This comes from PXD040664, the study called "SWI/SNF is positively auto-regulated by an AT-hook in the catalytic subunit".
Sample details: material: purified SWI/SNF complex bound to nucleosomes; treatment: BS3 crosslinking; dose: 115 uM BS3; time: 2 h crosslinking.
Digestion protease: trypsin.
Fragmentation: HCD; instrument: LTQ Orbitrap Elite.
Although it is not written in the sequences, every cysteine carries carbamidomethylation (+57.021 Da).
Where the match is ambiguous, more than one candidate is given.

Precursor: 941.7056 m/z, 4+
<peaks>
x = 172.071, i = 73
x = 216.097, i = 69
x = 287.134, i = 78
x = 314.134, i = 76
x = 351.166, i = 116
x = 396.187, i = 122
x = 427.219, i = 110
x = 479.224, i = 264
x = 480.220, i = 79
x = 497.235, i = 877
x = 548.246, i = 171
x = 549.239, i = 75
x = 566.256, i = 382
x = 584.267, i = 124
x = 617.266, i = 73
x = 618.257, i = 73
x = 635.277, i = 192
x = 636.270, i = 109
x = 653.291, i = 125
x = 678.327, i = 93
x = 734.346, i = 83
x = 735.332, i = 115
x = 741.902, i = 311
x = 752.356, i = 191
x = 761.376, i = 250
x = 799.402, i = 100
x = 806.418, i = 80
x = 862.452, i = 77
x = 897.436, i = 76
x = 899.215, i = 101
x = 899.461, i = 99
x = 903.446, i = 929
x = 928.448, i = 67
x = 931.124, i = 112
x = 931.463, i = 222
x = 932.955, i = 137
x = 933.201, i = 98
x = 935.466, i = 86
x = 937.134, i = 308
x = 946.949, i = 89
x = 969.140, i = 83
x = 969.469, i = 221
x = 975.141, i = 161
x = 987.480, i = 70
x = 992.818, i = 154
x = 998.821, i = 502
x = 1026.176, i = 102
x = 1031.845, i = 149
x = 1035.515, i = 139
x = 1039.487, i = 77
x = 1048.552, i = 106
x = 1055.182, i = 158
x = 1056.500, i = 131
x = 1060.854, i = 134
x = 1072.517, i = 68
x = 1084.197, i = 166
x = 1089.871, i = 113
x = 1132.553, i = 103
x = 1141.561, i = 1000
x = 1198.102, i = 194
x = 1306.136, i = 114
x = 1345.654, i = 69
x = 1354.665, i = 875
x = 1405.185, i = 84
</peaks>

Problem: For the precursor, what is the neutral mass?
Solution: Using (m/z − 1.00728) × 4, the mass is 3762.793 Da.

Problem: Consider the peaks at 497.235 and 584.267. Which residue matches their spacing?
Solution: With a residue mass of 87.032, serine (S) matches the gap of 87.032.

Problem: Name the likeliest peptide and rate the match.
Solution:
1) [-17.0265]-QLGNTSSVANTPSEIPDAHKAEQEDIIEKTESVDK: almost certain

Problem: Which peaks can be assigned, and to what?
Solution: [(1141.561, "y20^2+"), (903.446, "y24^3+"), (497.235, "b5"), (1354.665, "y24^2+"), (998.821, "y27^3+"), (566.256, "b6-H2O"), (937.134, "y25^3+"), (479.224, "b5-H2O"), (761.376, "y20^3+"), (931.463, "y16^2+"), (1198.102, "y21^2+"), (752.356, "b8-H2O"), (975.141, "y26^3+"), (1031.845, "y28^3+"), (1035.515, "y18^2+"), (1060.854, "y29^3+"), (1056.500, "b11"), (653.291, "b7-H2O"), (584.267, "b6"), (396.187, "b4"), (1306.136, "y23^2+"), (1089.871, "y30^3+"), (427.219, "internal PSEI"), (1048.552, "y9"), (1132.553, "y20-H2O^2+"), (678.327, "y6"), (935.466, "y8"), (1405.185, "y25^2+"), (806.418, "y7"), (287.134, "internal ANT"), (314.134, "internal PSE"), (172.071, "internal GN"), (1345.654, "y24-H2O^2+"), (216.097, "internal NT")]

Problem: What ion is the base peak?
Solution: m/z 1141.561 represents y20^2+, namely the last 20 residues (PDAHKAEQEDIIEKTESVDK), charge 2+.

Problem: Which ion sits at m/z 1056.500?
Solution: Identity of m/z 1056.500: b11 - the first 11 residues (QLGNTSSVANT), charge 1+.

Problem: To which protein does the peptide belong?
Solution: SWI/SNF complex subunit SWI3 (SWI3, P32591), residues 225 to 259.